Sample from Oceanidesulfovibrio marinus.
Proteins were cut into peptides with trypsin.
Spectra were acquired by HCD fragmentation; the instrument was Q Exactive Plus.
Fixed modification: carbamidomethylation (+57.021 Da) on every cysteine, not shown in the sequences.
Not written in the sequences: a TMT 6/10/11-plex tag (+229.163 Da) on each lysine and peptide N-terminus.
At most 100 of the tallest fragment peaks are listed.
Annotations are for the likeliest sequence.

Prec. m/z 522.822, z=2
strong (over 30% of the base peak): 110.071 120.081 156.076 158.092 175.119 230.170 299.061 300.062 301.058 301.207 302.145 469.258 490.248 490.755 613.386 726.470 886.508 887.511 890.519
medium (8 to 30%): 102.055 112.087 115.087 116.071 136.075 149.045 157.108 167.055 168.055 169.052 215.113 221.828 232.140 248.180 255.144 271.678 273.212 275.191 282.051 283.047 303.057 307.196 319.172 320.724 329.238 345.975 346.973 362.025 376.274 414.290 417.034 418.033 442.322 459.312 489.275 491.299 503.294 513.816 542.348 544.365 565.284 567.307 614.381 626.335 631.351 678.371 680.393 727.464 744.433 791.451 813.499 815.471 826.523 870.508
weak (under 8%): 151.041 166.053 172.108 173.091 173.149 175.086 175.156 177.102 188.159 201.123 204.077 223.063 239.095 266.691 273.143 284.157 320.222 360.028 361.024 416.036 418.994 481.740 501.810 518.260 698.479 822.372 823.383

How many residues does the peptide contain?
8 residues.

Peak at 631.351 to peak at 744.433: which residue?
Subtraction gives 113.082, which matches the residue mass of leucine or isoleucine (L/I) (113.084).

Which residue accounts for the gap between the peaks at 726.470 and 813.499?
With a residue mass of 87.032, serine (S) matches the gap of 87.029.

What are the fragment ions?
[(175.119, "y1"), (232.140, "y2"), (319.172, "y3"), (503.294, "y5"), (631.351, "y6"), (744.433, "y7"), (301.207, "b1"), (414.290, "b2"), (542.348, "b3"), (613.386, "b4"), (726.470, "b5"), (813.499, "b6"), (157.108, "y1-H2O"), (158.092, "y1-NH3"), (215.113, "y2-NH3"), (302.145, "y3-NH3"), (273.212, "a1"), (698.479, "a5"), (513.816, "p-H2O 2+"), (112.087, "R-NH3 immonium"), (230.170, "intact tag")]

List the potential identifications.
* ALQALSGR, 0.99